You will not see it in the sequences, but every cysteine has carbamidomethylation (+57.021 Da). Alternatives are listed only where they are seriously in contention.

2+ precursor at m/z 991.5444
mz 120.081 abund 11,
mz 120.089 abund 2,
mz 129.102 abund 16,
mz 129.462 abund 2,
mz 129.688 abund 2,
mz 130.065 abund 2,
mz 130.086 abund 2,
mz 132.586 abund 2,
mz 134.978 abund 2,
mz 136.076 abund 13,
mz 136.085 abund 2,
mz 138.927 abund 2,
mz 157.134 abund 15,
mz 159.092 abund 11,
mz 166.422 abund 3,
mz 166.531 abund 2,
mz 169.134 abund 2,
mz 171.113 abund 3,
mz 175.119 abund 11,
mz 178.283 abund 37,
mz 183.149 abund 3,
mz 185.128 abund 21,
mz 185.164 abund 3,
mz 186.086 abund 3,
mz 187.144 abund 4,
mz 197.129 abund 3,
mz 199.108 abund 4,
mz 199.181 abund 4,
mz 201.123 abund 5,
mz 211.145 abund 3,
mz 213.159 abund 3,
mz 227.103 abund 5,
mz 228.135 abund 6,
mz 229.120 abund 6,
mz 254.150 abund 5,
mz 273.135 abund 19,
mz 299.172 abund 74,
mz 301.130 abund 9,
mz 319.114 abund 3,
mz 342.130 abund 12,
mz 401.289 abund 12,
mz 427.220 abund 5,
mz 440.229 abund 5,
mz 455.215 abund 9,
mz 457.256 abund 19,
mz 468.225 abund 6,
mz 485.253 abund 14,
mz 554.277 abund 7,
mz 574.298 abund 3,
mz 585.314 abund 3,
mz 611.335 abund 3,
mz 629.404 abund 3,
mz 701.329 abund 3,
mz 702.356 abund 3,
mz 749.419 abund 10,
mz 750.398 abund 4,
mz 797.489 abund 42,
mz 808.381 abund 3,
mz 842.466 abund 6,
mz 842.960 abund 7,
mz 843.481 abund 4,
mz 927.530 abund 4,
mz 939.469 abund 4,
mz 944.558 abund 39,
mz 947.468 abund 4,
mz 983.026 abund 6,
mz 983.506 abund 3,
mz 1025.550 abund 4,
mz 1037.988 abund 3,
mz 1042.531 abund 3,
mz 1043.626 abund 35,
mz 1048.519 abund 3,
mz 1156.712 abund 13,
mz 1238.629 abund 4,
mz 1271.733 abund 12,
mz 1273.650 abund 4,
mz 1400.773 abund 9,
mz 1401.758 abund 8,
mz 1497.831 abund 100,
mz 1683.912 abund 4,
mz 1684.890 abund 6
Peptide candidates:
1. AINWPEDIVFPALDILR - secure
Molecular formula: C94H144N22O25; Monoisotopic mass: 1981.0673 Da; Mass error: +3.5 ppm; Intensity explained: 73%; Bonds covered: 12 of 16; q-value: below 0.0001; Source protein: Phospholipase A-2-activating protein (Plaa, P27612); Residues: 602-618; Measured neutral mass: 1981.074 Da; Order not shown by the fragments: A1-I2, P11-A12, L13-D14
Explained peaks: 1497.831 -> y13; 299.172 -> b3; 797.489 -> y7; 944.558 -> y8; 1043.626 -> y9; 185.128 -> b2; 457.256 -> a4; 273.135 -> int(NW-28); 157.134 -> a2; 485.253 -> b4; 1156.712 -> y10; 342.130 -> int(PED); 1271.733 -> y11; 401.289 -> y3; 120.081 -> imm F; 159.092 -> imm W; 175.119 -> y1; 749.419 -> y13^2; 455.215 -> int(PEDI); 1400.773 -> y12; 301.130 -> int(NW); 842.960 -> y14^2+i; 842.466 -> y14^2; 228.135 -> int(IN); 229.120 -> int(DI); 468.225 -> b4-17; 983.026 -> prec-17^2; 201.123 -> int(DI-28); 227.103 -> int(PE); 1683.912 -> y14; 927.530 -> y8-17; 199.108 -> int(PE-28); 629.404 -> y5; 213.159 -> int(IV); 185.164 -> int(IV-28)

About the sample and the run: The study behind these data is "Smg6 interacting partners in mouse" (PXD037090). In terms of species, the sample is from Mus musculus. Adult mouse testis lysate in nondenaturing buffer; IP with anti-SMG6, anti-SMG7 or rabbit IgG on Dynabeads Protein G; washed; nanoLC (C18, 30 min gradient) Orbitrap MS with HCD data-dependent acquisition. Experimental condition: material: chromatoid body from testis; genotype: control (Smg6 floxed, Ngn3-Cre negative); extract: DDX4 immunoprecipitation (chromatoid body isolation). For digestion, trypsin was used. MS/MS on LTQ Orbitrap Elite, fragmentation by HCD.